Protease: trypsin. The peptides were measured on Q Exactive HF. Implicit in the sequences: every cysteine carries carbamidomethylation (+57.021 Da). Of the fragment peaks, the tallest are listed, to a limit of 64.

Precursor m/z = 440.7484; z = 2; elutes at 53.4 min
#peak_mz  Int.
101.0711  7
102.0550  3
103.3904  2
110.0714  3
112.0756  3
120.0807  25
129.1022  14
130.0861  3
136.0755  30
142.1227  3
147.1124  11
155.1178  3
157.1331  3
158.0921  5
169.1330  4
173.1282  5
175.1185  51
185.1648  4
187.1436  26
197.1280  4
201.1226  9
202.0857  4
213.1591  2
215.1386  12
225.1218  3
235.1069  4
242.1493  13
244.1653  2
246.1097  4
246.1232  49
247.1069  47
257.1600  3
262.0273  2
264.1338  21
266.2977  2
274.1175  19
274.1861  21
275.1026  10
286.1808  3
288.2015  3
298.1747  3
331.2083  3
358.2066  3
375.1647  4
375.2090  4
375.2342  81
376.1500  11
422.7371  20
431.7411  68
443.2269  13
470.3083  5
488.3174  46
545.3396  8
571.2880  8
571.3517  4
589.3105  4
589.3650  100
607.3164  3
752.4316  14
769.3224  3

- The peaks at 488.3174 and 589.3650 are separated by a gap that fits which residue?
  Peak-to-peak difference 101.0476; matches threonine (T), residue mass 101.0477.

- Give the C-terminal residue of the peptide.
  Arginine (R)

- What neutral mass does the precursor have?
  With 1.00728 as the proton mass, (m/z − 1.00728) × 2 = 879.482 Da.

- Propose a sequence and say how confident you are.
  QYTLTVR
Confidence in the match: 0.99

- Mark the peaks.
  101.0711 a1
136.0755 immonium Y
158.0921 y1-NH3
173.1282 internal-TV-CO
175.1185 y1
187.1436 internal-TL-CO
197.1280 internal-TL-H2O
201.1226 internal-TV
215.1386 internal-TL
257.1600 y2-NH3
264.1338 a2
274.1175 b2-H2O
274.1861 y2
275.1026 b2-NH3
286.1808 y5-H2O++
358.2066 y3-NH3
375.1647 b3-H2O
375.2342 y3
376.1500 b3-NH3
431.7411 precursor-H2O++
470.3083 y4-H2O
488.3174 y4
571.3517 y5-H2O
589.3650 y5
752.4316 y6

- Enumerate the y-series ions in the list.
  y1, y2, y3, y4, y5 and y6.

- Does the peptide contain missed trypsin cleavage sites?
  There are none.

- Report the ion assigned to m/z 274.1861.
  m/z 274.1861, ion y2, the last 2 residues (VR), charge 1+.

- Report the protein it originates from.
  Protocadherin fat-like protein (M1SUQ8), residues 744 to 750; the same sequence is also encoded elsewhere (other genes: 2).